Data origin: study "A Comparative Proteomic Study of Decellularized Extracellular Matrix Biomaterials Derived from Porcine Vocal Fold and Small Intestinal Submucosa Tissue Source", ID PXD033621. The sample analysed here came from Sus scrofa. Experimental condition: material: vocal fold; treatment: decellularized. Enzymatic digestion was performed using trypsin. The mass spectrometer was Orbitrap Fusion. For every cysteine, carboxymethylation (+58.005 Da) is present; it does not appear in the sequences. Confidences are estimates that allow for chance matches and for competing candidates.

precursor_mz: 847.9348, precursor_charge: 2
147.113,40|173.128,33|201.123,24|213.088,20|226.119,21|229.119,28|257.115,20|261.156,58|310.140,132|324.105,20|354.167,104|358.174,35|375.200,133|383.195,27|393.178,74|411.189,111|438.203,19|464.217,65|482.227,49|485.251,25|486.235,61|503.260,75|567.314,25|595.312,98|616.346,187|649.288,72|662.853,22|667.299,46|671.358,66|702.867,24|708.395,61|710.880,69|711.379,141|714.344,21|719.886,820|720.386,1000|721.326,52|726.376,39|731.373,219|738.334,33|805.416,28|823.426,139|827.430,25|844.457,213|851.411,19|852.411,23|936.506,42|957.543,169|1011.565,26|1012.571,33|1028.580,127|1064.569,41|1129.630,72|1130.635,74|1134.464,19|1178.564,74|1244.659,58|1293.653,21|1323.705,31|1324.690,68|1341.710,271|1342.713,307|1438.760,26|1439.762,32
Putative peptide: [+27.9949]-DLPPDTALLDLQNNK
Confidence in the match: 85%
Competing matches: anything else (confidence 15%)
Modifications: formylation on the N-terminus; Chemical formula: C73H119N19O27; Monoisotopic mass: 1693.8523 Da; Intensity explained: 87%; Precursor neutral mass: 1693.855 Da
Marked peaks: 147.113 (y1), 213.088 (internal PD), 229.119 (a2), 257.115 (b2), 261.156 (y2), 310.140 (internal PPD), 354.167 (b3), 358.174 (y3-NH3), 375.200 (y3), 411.189 (internal PPDT), 482.227 (internal PPDTA), 485.251 (y4-H2O), 486.235 (y4-NH3), 503.260 (y4), 595.312 (internal PPDTAL), 616.346 (y5), 649.288 (b6-H2O), 662.853 (y12-NH3++), 667.299 (b6), 671.358 (y12++), 710.880 (y13-H2O++), 711.379 (y13-NH3++), 714.344 (y6-NH3), 719.886 (y13++), 720.386 (y13++ isotope), 731.373 (y6), 738.334 (b7), 823.426 (a8), 827.430 (y7-NH3), 844.457 (y7), 851.411 (b8), 957.543 (y8), 1028.580 (y9), 1129.630 (y10), 1130.635 (y10 isotope), 1244.659 (y11), 1323.705 (y12-H2O), 1324.690 (y12-NH3), 1341.710 (y12), 1342.713 (y12 isotope), 1438.760 (y13), 1439.762 (y13 isotope)